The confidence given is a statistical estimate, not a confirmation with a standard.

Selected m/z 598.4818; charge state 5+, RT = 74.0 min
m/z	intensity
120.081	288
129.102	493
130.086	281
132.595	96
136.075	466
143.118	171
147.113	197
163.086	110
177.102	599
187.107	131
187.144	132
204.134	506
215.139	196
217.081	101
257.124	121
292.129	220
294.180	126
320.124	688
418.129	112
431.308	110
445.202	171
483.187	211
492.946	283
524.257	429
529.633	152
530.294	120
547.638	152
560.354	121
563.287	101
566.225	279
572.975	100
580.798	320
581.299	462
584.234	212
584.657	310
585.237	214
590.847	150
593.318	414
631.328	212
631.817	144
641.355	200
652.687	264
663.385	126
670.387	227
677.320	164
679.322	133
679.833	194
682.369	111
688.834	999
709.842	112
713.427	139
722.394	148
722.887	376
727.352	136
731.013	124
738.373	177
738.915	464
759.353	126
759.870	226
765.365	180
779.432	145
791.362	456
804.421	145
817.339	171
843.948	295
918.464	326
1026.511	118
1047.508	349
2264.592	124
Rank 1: (cam)-FDYTLTARPC(cam)C(cam)AVDTIENDEERKK
Certainty: 0.75
Interpreted peaks:
y1 +K 147.113
y3 +RK 431.308
y4 +E 560.354
y6 +DE 804.421
y7 +N 918.464
y8 +E 1047.508
y8^2 524.257
y9^2 +I 580.798
y10^2 +T 631.328
y11^2 +D 688.834
y12^2 +V 738.373
y18^3 731.013
b2 +(cam)-FD 320.124
b3 +Y 483.187
b4 +T 584.234
y1-H2O 129.102
y1-NH3 130.086
y11-H2O^2 679.833
b4-H2O 566.225
a1 177.102
a2 292.129
TL-CO internal 187.144
TL internal 215.139
DT internal 217.081
F immonium 120.081
Y immonium 136.075

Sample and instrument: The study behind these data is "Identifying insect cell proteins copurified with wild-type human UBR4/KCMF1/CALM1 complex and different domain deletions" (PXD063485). Material from Trichoplusia ni was analysed. Experimental condition: strain: High Five cells; material: purified recombinant human UBR4/KCMF1/CALM1 complex with copurified insect proteins; extract: HisTrap affinity and size-exclusion purification. Proteins were subjected to digestion with trypsin. The measurements used Orbitrap Exploris 480 as the mass spectrometer and HCD for fragmentation.